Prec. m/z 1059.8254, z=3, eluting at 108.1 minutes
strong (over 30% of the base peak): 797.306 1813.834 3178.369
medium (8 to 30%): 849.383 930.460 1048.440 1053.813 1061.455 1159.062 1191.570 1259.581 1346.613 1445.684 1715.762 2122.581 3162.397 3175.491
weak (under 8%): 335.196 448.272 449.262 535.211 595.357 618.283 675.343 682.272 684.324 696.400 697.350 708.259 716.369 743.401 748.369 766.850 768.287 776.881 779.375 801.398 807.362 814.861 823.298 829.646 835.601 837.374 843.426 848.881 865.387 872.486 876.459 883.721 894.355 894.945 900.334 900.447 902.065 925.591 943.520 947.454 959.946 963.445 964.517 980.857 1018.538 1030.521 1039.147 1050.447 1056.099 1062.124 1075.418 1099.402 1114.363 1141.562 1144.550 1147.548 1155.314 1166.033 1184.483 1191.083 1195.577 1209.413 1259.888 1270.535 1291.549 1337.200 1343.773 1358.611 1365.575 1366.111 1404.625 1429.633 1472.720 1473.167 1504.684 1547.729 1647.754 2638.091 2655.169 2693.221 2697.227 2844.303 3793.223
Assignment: FGNSEFDPPGPNVATTTVSDDVSM[+15.9949]TFITSK 99%
Precursor mass error: +1.5 ppm
Share of listed intensity explained: 36%
Backbone bonds with an ion: 17 of 29
Protein match: Eukaryotic translation initiation factor 3 subunit G (EIF3G, O75821)
Residues: 105-134
Organism: Homo sapiens
Precursor neutral mass: 3176.454 Da
Order not fixed by the main ion series: F1-E5, P9-G10, P11-V13, D21-V22, T25-F26, T28-K30
Identified fragments:
- y3, 335.196
- y4, 448.272
- y6, 696.400
- y7, 843.426
- y8, 930.460
- y10, 1144.550
- y11, 1259.581
- y12, 1346.613
- y13, 1445.684
- y15, 1647.754
- y23²⁺, 1191.083
- b5, 535.211
- b6, 682.272
- b7, 797.306
- b8, 894.355
- b10, 1048.440
- b13, 1358.611
- b14, 1429.633
- y11-CH4SO, 1195.577
- b17-NH3, 1715.762
- b18-H2O, 1813.834
- p-H2O³⁺, 1053.813

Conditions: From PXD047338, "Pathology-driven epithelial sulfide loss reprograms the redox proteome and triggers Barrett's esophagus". Origin (species): Homo sapiens. The proteins had been digested by trypsin. Spectrometer: timsTOF Pro 2.